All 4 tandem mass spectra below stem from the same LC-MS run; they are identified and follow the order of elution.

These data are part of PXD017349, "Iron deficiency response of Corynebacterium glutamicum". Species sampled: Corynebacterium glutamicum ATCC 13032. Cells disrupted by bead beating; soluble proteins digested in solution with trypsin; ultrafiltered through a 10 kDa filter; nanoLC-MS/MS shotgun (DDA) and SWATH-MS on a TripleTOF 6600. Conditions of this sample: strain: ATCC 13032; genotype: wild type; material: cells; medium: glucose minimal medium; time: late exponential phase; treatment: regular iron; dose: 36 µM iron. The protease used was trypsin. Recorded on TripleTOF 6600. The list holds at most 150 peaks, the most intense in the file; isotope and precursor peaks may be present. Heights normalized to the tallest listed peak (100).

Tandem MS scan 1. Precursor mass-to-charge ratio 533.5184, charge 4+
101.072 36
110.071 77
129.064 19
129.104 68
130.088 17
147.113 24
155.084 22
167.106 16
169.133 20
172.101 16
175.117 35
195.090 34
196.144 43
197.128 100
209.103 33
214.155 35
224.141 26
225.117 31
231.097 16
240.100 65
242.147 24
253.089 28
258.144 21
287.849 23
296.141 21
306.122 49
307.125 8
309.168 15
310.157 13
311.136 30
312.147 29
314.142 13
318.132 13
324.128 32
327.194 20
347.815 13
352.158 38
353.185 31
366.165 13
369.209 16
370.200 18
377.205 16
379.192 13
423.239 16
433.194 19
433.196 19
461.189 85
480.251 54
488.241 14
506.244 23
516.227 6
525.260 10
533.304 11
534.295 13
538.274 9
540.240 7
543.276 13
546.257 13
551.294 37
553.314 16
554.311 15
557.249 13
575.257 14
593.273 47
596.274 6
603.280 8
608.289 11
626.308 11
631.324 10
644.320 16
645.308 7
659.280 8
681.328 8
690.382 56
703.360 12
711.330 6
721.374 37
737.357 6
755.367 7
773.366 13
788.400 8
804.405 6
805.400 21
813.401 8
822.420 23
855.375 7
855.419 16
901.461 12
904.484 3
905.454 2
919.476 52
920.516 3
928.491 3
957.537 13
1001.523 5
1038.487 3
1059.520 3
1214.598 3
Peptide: HADHLAVGTGNGPVDHGHLAR
Estimated probability: 99%
Close rivals: n/a
Ions assigned:
175.117 → y1
553.314 → y5
690.382 → y6
805.400 → y7
904.484 → y8
1001.523 → y9
209.103 → b2
324.128 → b3
461.189 → b4
231.097 → b4++
645.308 → b6
306.122 → b3-H2O
557.249 → b12-NH3++
296.141 → a3
433.194 → a4
258.144 → int VGT
352.158 → int VDH
110.071 → imm(H)
307.125 → b3-H2O 13C
Another precursor seems to contribute: QLQQALPTKSETEK, 3+, precursor 534.29. Ions: y1 147.113, b2 242.147, y4 506.244, y5 593.273, y6 721.374, y7 822.420

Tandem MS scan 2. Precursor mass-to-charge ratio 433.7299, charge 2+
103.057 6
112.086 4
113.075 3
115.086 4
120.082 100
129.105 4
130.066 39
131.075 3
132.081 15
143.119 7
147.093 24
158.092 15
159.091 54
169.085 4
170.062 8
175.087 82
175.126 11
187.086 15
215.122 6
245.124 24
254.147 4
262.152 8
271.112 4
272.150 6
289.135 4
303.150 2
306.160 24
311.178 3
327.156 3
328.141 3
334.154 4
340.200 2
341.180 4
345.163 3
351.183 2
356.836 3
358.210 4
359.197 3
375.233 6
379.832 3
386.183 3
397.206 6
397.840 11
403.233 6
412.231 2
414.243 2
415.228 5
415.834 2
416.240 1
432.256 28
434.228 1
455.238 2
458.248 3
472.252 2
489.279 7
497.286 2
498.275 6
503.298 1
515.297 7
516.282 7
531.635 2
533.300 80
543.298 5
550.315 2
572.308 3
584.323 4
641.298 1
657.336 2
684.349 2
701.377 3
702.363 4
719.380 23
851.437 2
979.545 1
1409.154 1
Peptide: FWTGLSR
Estimated probability: 95%
Close rivals: n/a
Ions assigned:
262.152 → y2
375.233 → y3
533.300 → y5
719.380 → y6
334.154 → b2
158.092 → y1-NH3
245.124 → y2-NH3
358.210 → y3-NH3
414.243 → y4-H2O
415.228 → y4-NH3
701.377 → y6-H2O
306.160 → a2
112.086 → imm(R-NH3)
120.082 → imm(F)
159.091 → imm(W)

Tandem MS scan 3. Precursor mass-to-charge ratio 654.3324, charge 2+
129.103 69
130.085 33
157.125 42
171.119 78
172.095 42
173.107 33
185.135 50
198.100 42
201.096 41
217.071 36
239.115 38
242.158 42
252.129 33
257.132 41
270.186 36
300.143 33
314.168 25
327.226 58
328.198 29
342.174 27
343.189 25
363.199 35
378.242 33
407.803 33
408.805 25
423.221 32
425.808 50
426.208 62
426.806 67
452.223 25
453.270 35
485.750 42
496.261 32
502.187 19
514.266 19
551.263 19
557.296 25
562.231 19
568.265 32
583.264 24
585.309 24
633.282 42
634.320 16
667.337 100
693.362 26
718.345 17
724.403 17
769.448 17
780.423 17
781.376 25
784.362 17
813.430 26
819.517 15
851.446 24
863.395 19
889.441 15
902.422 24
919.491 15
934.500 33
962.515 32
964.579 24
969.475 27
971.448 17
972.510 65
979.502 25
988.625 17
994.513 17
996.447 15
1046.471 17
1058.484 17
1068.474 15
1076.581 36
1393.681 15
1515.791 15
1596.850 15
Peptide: GSSPQAISEYLR
Estimated probability: 90%
Close rivals: n/a
Ions assigned:
667.337 → y5
780.423 → y6
851.446 → y7
979.502 → y8
1076.581 → y9

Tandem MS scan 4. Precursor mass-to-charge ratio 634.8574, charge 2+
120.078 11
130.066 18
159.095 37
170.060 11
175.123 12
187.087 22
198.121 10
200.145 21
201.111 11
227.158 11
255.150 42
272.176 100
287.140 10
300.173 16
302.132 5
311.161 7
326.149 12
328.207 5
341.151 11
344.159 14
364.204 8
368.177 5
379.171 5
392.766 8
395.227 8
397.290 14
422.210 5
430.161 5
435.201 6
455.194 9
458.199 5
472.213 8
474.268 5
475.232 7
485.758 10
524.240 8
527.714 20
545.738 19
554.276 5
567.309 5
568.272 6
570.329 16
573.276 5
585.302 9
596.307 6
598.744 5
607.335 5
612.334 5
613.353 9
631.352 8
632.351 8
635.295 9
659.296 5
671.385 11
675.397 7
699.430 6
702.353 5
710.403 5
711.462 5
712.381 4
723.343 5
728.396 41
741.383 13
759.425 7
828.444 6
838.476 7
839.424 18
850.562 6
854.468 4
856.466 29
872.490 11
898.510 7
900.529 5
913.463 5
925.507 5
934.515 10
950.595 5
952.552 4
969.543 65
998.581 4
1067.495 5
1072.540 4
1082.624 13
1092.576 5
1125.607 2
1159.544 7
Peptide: WILQGTGQIRP
Estimated probability: 99%
Close rivals: n/a
Ions assigned:
272.176 → y2
570.329 → y5
671.385 → y6
728.396 → y7
856.466 → y8
969.543 → y9
1082.624 → y10
300.173 → b2
255.150 → y2-NH3
710.403 → y7-H2O
839.424 → y8-NH3
344.159 → int QGTG
159.095 → imm(W)